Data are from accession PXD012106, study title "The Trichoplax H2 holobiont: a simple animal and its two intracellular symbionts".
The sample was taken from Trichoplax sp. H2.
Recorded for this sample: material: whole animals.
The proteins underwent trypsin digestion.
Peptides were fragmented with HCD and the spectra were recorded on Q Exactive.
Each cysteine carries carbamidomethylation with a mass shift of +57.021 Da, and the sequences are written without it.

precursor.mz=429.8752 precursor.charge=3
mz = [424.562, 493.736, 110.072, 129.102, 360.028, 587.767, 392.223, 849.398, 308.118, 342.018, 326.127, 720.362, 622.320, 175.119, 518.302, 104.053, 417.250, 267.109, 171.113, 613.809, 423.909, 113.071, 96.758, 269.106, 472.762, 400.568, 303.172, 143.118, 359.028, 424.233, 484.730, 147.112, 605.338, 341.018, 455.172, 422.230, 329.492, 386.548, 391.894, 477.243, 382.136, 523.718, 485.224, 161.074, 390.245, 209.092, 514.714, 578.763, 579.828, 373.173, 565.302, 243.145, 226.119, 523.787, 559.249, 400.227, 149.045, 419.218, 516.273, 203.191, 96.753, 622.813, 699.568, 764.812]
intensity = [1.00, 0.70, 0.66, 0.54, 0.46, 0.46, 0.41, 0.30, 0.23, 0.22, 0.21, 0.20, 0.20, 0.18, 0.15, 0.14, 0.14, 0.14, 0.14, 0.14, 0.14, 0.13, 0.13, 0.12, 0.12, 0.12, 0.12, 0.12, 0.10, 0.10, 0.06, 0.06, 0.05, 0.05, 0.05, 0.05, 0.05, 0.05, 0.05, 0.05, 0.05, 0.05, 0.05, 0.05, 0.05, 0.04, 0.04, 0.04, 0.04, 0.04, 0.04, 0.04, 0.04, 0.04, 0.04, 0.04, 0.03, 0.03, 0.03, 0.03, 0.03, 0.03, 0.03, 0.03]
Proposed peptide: LGMHEDSTNRK (99%)
Mods: none; Molecular formula: C51H86N18O19S; Intensity explained: 48%; Bonds covered: 9 of 10; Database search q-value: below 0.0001; Order taken from the database: N9-R10
Peak identities:
ion	m/z
y8^2	493.736
immonium H	110.072
y1-H2O	129.102
y10^2	587.767
y7	849.398
int. GMH	326.127
y6	720.362
y4	518.302
immonium M	104.053
y3	417.250
b2	171.113
y5^2	303.172
a2	143.118
y8-H2O^2	484.730
y1	147.112
y5	605.338
int. GMHE	455.172
y8^3	329.492
int. HED	382.136
y8-NH3^2	485.224
y10-H2O^2	578.763
y9^3	373.173
y9^2	559.249
y3-NH3	400.227